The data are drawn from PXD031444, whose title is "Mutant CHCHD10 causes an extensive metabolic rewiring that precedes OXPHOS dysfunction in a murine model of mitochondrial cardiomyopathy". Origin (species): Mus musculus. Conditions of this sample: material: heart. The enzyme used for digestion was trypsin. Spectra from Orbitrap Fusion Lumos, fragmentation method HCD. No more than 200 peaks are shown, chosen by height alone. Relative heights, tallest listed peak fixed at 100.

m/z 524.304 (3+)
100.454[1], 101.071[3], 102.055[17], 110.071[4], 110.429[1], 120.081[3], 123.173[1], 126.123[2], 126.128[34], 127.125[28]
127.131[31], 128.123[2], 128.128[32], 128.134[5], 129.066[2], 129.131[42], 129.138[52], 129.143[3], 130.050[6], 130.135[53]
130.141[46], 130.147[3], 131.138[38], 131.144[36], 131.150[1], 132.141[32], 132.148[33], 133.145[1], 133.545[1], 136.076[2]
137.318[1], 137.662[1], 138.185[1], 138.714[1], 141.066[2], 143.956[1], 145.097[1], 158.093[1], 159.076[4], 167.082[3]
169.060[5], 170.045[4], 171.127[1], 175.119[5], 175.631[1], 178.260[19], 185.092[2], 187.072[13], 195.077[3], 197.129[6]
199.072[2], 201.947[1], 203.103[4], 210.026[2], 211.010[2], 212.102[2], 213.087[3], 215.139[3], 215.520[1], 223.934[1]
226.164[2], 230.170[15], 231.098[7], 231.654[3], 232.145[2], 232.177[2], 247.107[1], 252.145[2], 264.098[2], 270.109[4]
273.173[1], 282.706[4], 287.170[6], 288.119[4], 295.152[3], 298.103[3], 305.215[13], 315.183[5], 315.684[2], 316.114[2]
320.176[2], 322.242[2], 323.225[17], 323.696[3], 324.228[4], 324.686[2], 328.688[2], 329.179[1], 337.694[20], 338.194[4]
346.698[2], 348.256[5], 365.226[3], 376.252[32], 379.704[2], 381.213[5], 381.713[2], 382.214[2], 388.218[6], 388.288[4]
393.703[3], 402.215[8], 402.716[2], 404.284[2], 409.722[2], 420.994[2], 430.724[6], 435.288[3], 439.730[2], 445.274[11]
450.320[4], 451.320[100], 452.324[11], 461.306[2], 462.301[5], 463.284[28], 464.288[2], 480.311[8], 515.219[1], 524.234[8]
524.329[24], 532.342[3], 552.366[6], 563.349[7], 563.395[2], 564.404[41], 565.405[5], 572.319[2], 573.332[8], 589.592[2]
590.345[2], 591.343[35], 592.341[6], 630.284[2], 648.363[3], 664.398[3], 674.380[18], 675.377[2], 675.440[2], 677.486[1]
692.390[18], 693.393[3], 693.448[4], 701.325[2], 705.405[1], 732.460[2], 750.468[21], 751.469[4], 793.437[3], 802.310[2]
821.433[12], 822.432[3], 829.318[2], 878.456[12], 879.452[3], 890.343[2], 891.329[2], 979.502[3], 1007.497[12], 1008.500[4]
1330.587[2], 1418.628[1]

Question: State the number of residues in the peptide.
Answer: 9 residues long.

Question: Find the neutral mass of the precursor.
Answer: Neutral mass = 3 × (m/z − 1.00728) = 1569.890 Da.

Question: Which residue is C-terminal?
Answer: Lysine, written K.

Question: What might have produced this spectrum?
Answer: [TMTpro]-ASQTEGELK[TMTpro] (confidence 99%)

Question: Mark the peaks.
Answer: 451.320 [y1] | 226.164 [y1 2+] | 564.404 [y2] | 282.706 [y2 2+] | 693.448 [y3] | 750.468 [y4] | 376.252 [b1] | 463.284 [b2] | 591.343 [b3] | 692.390 [b4] | 821.433 [b5] | 878.456 [b6] | 1007.497 [b7] | 675.440 [y3-H2O] | 732.460 [y4-H2O] | 445.274 [b2-H2O] | 573.332 [b3-H2O] | 674.380 [b4-H2O] | 348.256 [a1] | 435.288 [a2] | 563.349 [a3] | 664.398 [a4] | 793.437 [a5] | 979.502 [a7] | 159.076 [EG-CO internal] | 169.060 [EG-H2O internal] | 187.072 [EG internal] | 203.103 [TE-CO internal] | 213.087 [TE-H2O internal] | 231.098 [TE internal] | 270.109 [TEG-H2O internal] | 288.119 [TEG internal] | 298.103 [EGE-H2O internal] | 316.114 [EGE internal] | 101.071 [imm(Q)] | 102.055 [imm(E)] | 305.215 [tag ion] | 126.123 [reporter ion] | 126.128 [reporter ion] | 127.125 [reporter ion] | 127.131 [reporter ion] | 128.123 [reporter ion] | 128.128 [reporter ion] | 128.134 [reporter ion] | 129.131 [reporter ion] | 129.138 [reporter ion] | 129.143 [reporter ion] | 130.135 [reporter ion] | 130.141 [reporter ion] | 130.147 [reporter ion] | 131.138 [reporter ion] | 131.144 [reporter ion] | 131.150 [reporter ion] | 132.141 [reporter ion] | 132.148 [reporter ion] | 133.145 [reporter ion] | 452.324 [y1 isotope] | 464.288 [b2 isotope] | 565.405 [y2 isotope] | 592.341 [b3 isotope] | 675.377 [b4-H2O isotope] | 693.393 [b4 isotope] | 751.469 [y4 isotope] | 822.432 [b5 isotope] | 879.452 [b6 isotope] | 1008.500 [b7 isotope]

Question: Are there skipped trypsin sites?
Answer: Zero missed sites.

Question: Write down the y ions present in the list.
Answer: y1, y2, y3 and y4.

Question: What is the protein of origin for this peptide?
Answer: BolA-like protein 3 (Bola3, Q8CEI1), residues 30 to 38.